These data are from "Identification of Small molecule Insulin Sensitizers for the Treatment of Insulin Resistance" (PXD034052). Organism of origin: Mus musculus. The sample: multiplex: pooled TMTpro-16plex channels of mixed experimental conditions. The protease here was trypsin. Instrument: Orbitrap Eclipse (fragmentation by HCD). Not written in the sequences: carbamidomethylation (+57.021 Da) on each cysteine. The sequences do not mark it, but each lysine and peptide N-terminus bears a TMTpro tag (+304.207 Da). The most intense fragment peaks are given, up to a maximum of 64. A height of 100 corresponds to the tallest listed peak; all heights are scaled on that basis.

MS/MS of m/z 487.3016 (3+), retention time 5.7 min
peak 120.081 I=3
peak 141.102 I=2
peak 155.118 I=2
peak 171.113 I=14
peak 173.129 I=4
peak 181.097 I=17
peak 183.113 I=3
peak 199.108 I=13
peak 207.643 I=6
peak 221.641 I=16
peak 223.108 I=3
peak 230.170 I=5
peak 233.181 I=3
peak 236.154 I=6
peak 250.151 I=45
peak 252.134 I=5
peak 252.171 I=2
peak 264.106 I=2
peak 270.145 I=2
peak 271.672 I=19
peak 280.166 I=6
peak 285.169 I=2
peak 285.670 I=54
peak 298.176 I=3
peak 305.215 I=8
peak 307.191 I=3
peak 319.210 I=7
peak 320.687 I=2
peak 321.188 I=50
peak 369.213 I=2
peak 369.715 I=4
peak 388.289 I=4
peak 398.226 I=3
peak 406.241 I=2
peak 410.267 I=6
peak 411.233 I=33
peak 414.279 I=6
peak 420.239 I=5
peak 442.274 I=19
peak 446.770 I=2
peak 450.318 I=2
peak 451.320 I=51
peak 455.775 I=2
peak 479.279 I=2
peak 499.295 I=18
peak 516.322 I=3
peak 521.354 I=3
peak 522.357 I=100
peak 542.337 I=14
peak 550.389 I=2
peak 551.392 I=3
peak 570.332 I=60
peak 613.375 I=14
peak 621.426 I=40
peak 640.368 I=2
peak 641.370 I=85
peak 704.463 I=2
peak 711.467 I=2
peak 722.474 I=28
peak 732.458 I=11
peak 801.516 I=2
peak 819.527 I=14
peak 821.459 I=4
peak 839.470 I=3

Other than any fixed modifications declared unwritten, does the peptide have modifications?
No, none to report.

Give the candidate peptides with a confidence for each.
#1 HGAAPTVAK [0.99]

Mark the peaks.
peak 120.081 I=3 [none]
peak 141.102 I=2 [none]
peak 155.118 I=2 [none]
peak 171.113 I=14 [internal VA]
peak 173.129 I=4 [none]
peak 181.097 I=17 [internal PT-H2O]
peak 183.113 I=3 [none]
peak 199.108 I=13 [internal PT]
peak 207.643 I=6 [none]
peak 221.641 I=16 [b1++]
peak 223.108 I=3 [none]
peak 230.170 I=5 [none]
peak 233.181 I=3 [none]
peak 236.154 I=6 [none]
peak 250.151 I=45 [b2++]
peak 252.134 I=5 [internal APT-H2O]
peak 252.171 I=2 [none]
peak 264.106 I=2 [none]
peak 270.145 I=2 [internal APT]
peak 271.672 I=19 [none]
peak 280.166 I=6 [internal PTV-H2O]
peak 285.169 I=2 [none]
peak 285.670 I=54 [b3++]
peak 298.176 I=3 [internal PTV]
peak 305.215 I=8 [whole tag]
peak 307.191 I=3 [none]
peak 319.210 I=7 [none]
peak 320.687 I=2 [none]
peak 321.188 I=50 [b4++]
peak 369.213 I=2 [internal APTV]
peak 369.715 I=4 [b5++]
peak 388.289 I=4 [none]
peak 398.226 I=3 [none]
peak 406.241 I=2 [none]
peak 410.267 I=6 [y5++]
peak 411.233 I=33 [b6-H2O++]
peak 414.279 I=6 [a1]
peak 420.239 I=5 [b6++]
peak 442.274 I=19 [b1]
peak 446.770 I=2 [none]
peak 450.318 I=2 [none]
peak 451.320 I=51 [y1]
peak 455.775 I=2 [none]
peak 479.279 I=2 [none]
peak 499.295 I=18 [b2]
peak 516.322 I=3 [none]
peak 521.354 I=3 [none]
peak 522.357 I=100 [y2]
peak 542.337 I=14 [a3]
peak 550.389 I=2 [none]
peak 551.392 I=3 [none]
peak 570.332 I=60 [b3]
peak 613.375 I=14 [a4]
peak 621.426 I=40 [y3]
peak 640.368 I=2 [none]
peak 641.370 I=85 [b4]
peak 704.463 I=2 [y4-H2O]
peak 711.467 I=2 [none]
peak 722.474 I=28 [y4]
peak 732.458 I=11 [none]
peak 801.516 I=2 [y5-H2O]
peak 819.527 I=14 [y5]
peak 821.459 I=4 [b6-H2O]
peak 839.470 I=3 [b6]

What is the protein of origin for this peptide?
Aldehyde dehydrogenase family 16 member A1 (Aldh16a1, Q571I9), residues 613 to 621.

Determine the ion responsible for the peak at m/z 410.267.
Ion: y5++. m/z: 410.267. Corresponds to the last 5 residues (PTVAK), charge 2+.